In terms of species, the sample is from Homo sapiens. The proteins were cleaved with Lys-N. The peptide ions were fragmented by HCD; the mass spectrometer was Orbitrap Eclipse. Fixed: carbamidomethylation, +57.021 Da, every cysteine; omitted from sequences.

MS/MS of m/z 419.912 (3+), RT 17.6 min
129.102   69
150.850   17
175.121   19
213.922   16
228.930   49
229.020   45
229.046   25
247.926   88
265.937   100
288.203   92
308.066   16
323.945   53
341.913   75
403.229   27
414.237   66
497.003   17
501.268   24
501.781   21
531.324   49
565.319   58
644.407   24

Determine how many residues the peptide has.
Residue count: 10.

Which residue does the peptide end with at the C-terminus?
Arginine, i.e. R.

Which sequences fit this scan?
1. KKNDQIKDLR (99%)

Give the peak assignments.
129.102	b2^2
175.121	y1
288.203	y2
403.229	y3
414.237	precursor-NH3^3
501.268	y8^2
531.324	y4
565.319	y9^2
644.407	y5

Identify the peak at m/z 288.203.
m/z 288.203 is y2: the last 2 residues (LR), charge 1+.